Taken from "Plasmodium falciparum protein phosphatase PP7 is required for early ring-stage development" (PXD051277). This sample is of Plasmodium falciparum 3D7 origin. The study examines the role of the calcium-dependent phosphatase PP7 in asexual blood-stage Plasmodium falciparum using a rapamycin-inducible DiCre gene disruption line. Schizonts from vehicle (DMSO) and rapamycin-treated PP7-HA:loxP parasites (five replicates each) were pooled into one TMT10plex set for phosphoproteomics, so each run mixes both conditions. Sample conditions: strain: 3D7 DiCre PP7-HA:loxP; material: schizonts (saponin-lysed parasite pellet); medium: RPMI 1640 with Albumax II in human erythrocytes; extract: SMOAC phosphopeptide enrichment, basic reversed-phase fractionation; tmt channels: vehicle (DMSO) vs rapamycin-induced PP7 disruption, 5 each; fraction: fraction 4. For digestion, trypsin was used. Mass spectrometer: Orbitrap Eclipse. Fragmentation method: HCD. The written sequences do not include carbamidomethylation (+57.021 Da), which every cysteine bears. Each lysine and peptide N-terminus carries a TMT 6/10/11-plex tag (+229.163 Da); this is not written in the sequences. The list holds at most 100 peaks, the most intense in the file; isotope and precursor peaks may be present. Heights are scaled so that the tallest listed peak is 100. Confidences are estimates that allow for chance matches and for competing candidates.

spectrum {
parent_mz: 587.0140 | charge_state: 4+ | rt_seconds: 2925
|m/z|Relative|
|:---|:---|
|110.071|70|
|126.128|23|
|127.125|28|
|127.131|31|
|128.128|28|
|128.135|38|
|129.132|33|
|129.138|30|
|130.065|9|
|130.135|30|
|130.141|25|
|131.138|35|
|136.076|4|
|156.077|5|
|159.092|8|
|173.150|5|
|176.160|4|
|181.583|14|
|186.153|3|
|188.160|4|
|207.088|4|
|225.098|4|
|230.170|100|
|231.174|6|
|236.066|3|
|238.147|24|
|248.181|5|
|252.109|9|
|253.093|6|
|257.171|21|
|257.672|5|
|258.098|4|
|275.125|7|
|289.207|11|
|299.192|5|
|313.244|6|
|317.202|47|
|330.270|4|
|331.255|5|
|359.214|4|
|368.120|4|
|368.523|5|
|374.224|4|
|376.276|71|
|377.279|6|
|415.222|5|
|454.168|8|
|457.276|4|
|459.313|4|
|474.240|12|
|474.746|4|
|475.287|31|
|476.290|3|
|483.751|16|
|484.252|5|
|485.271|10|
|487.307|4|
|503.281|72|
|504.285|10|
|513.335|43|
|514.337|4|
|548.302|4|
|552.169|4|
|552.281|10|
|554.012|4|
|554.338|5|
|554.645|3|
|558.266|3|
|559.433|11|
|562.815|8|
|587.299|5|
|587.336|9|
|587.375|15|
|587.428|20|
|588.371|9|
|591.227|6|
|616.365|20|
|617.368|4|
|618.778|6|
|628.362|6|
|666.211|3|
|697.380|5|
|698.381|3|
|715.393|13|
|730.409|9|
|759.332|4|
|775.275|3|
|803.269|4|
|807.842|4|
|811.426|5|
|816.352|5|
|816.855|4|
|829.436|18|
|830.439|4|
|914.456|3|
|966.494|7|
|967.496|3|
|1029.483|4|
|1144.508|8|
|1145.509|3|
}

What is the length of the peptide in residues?
Residues: 15.

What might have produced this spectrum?
* SWINS[+79.9663]DDDHHNSDHK 0.99

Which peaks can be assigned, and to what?
  230.17 intact tag
  503.28 b(2)+
  376.28 y(1)+
  110.07 immonium H
  317.20 b(1)+
  513.34 y(2)+
  128.14 tag reporter
  131.14 tag reporter
  129.13 tag reporter
  127.13 tag reporter
  475.29 a(2)+
  130.14 tag reporter
  129.14 tag reporter
  128.13 tag reporter
  127.13 tag reporter
  130.14 tag reporter
  126.13 tag reporter
  257.17 y(2)++
  616.37 b(3)+
  829.44 y(5)+
  483.75 y(6)++
  715.39 y(4)+
  289.21 a(1)+
  504.29 b(2)+ M+1
  485.27 b(2)-H2O+
  552.28 y(7)++
  730.41 b(4)+
  252.11 internal HN
  454.17 internal HNSD
  1144.51 b(8)-H3PO4+
  159.09 immonium W
  966.49 y(6)+
  275.13 internal HH
  231.17 intact tag M+1
  628.36 y(3)+
  377.28 y(1)+ M+1
  253.09 internal DH
  816.35 y(12)-H3PO4++
  368.52 y(7)+++
  697.38 y(4)-H2O+
  484.25 y(6)++ M+1
  415.22 y(5)++
  811.43 y(5)-H2O+
  257.67 y(2)++ M+1
  514.34 y(2)+ M+1
  225.10 internal DH-CO
  759.33 y(11)-H3PO4++
  617.37 b(3)+ M+1
  816.86 y(12)-H3PO4++ M+1
  368.12 internal DDH
  1029.48 b(7)-H3PO4+
  830.44 y(5)+ M+1
  698.38 y(4)-H2O+ M+1
  1145.51 b(8)-H3PO4+ M+1
  476.29 a(2)+ M+1
  967.50 y(6)+ M+1
  914.46 b(6)-H3PO4+

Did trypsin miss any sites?
Zero missed sites.